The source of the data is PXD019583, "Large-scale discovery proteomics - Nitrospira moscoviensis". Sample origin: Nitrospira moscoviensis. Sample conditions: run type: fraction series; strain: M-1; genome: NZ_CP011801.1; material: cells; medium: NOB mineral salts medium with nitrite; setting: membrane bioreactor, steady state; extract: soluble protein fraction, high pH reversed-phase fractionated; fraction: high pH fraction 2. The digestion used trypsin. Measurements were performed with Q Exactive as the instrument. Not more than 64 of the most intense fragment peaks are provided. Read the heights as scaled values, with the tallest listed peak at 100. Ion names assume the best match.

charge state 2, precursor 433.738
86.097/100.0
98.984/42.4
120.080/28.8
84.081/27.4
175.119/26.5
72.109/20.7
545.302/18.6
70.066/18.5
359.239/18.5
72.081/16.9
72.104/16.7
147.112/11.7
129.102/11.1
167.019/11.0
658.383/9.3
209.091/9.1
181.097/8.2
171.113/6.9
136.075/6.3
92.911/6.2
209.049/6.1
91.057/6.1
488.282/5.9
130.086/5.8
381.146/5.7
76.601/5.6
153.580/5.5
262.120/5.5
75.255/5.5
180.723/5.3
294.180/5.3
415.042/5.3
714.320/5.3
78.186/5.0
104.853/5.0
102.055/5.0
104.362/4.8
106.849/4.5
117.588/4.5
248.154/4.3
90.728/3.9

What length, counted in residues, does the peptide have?
Peptide length = 8 residues.

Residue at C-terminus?
Arginine (R).

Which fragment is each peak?
ion	m/z
y1	175.119
y3	359.239
y4	488.282
y5	545.302
y6	658.383
b2	209.091
a2	181.097
a3	294.180
internal-LG	171.113
imm(P)	70.066
imm(L/I)	86.097
imm(E)	102.055

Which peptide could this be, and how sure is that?
1. [-17.0265]-QPLGEALR [very strong, 99%]

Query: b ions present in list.
b2.

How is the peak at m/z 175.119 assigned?
For m/z 175.119, the assignment is y1: the last residue (R), charge 1+.

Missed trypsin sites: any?
There are none.